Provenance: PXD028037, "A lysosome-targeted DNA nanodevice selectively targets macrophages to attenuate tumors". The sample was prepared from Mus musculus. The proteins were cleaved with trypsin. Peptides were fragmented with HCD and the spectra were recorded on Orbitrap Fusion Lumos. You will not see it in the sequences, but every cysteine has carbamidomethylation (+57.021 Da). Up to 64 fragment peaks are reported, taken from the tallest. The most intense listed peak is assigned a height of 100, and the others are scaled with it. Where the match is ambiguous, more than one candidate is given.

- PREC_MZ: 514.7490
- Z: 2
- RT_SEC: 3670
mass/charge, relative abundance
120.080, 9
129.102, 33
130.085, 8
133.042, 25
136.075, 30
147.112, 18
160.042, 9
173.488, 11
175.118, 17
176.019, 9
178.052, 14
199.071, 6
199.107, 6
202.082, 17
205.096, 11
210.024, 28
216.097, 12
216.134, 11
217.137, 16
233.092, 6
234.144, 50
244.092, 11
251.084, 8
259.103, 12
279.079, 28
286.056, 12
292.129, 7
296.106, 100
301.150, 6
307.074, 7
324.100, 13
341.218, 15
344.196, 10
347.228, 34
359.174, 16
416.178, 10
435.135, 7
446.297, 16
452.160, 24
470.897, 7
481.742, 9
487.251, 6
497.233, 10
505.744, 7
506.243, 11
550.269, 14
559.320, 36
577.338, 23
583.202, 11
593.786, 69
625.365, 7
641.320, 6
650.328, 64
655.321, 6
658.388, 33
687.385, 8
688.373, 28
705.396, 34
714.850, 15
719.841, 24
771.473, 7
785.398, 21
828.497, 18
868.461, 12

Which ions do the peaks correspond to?
147.112 y1+ +K
234.144 y2+ +S
347.228 y3+ +I
446.297 y4+ +V
577.338 y5+ +M
705.396 y6+ +Q
868.461 y7+ +Y
324.100 b2+ +CY
452.160 b3+ +Q
583.202 b4+ +M
129.102 y1-H2O+
130.085 y1-NH3+
216.134 y2-H2O+
559.320 y5-H2O+
687.385 y6-H2O+
688.373 y6-NH3+
344.196 y6-H2O++
435.135 b3-NH3+
133.042 a1+
296.106 a2+
505.744 prec-H2O++
292.129 int(YQ)
359.174 int(QMV)
136.075 imm Y

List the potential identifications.
CYQMVISK
Estimated probability: 0.99